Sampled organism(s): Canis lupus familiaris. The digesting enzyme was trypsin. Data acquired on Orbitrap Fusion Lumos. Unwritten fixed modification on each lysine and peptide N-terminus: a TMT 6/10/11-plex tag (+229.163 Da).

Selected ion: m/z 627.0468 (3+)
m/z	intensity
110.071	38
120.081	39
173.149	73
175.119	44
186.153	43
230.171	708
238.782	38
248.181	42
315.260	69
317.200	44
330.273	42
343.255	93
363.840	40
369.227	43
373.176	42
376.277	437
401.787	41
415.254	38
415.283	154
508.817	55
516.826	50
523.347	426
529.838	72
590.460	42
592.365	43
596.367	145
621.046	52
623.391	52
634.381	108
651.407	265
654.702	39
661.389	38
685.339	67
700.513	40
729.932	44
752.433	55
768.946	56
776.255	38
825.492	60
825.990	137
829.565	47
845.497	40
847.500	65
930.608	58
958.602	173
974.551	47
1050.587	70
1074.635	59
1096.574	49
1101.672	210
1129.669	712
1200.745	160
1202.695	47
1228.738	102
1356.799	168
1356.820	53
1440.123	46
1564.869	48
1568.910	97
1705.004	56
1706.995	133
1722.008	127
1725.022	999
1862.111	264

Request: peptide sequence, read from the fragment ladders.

The neutral mass of the precursor (m/z 627.0468, 3+) is 1878.119 Da.

y series (read from the C-terminus; start 19.018, water plus a proton):
y1 376.277: +357.259 = K(+229.16)
y2 523.347: +147.070 = F
y3 651.407: +128.060 = Q
y(n) 1050.587: +399.180 = an unread stretch
Mass difference, last y ion to MH+: 828.54 = an unread stretch

b ladder from the N-terminus, baseline proton = 1.007:
b1 343.255: +342.248 = L/I with the terminal +229.16
b2 700.513: +357.258 = K(+229.16)
b3 829.565: +129.052 = E
b4 958.602: +129.037 = E
b6 1129.669: +171.067 = perhaps G + N (order unknown)
b7 1228.738: +99.069 = V
b8 1356.799: +128.061 = Q
Subtract the last b ion from the whole peptide (MH+, less water): 504.32 = perhaps F + K(+229.16) (order unknown)

What the steps support is LKEE[gap 171.067]VQFK; they leave the rest open. Read L as L or I.

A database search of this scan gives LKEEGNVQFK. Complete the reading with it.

171.067 = GN (calculated 171.064)
Its calculated mass is 1878.118 Da, and the precursor gives 1878.119.

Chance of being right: 99%
Annotated peaks: imm F (120.081); tag ion (230.171); a1 (315.260); b1 (343.255); y1 (376.277); b3(2+) (415.283); y2 (523.347); prec-H2O(3+) (621.046); y3-NH3 (634.381); y3 (651.407); b2 (700.513); b9(2+) (752.433); y9(2+) (768.946); b3 (829.565); y5-NH3 (847.500); a4 (930.608); b4 (958.602); y7 (1050.587); a6 (1101.672); b6 (1129.669); a7 (1200.745); b7 (1228.738); b8 (1356.799)